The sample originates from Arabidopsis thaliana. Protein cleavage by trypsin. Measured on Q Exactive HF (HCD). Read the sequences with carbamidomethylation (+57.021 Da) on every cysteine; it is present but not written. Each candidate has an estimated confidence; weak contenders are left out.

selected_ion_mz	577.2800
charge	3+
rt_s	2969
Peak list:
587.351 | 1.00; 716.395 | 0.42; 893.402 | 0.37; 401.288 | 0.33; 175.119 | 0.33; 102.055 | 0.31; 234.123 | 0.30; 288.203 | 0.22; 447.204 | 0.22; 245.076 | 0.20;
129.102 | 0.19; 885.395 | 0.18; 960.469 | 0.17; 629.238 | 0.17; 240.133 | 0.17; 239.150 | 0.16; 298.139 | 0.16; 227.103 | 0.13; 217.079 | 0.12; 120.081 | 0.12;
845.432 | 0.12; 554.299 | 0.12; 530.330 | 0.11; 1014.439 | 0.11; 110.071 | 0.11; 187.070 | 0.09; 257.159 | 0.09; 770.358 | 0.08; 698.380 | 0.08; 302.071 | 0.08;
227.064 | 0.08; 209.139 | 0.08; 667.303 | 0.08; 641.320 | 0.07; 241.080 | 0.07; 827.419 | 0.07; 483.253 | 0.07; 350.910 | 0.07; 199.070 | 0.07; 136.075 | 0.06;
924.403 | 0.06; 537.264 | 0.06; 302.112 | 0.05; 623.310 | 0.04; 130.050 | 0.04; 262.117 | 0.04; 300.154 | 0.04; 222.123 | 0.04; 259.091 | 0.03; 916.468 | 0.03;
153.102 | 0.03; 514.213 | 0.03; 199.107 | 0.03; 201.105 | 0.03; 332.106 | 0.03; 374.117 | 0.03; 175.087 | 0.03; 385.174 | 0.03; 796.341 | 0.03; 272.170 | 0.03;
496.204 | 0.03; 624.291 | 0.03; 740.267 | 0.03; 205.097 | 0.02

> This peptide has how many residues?
The peptide is 15 residues long.

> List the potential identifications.
KQPEASEDEEGELLR (0.99)

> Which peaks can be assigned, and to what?
587.351 → y5+
716.395 → y6+
401.288 → y3+
175.119 → y1+
102.055 → E immonium
288.203 → y2+
245.076 → internal-ED
885.395 → b8+
960.469 → y8+
629.238 → internal-PEASED
240.133 → b2-NH3+
239.150 → b2-H2O+
298.139 → internal-PEA
227.103 → internal-PE
120.081 → b2-H2O++
845.432 → y7+
554.299 → b5+
530.330 → y4+
1014.439 → b9+
187.070 → internal-EG
257.159 → b2+
698.380 → y6-H2O+
227.064 → internal-ED-H2O
641.320 → b6+
241.080 → internal-EE-H2O
827.419 → y7-H2O+
483.253 → b4+
537.264 → b5-NH3+
623.310 → b6-H2O+
300.154 → internal-GEL
259.091 → internal-EE
514.213 → internal-PEASE
199.107 → internal-PE-CO
332.106 → internal-SED
374.117 → internal-EDE
385.174 → internal-PEAS
624.291 → y11++

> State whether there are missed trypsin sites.
Uncut after K1; total 1.

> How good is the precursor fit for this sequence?
The m/z calculates to 577.2795, so the error is +0.9 ppm.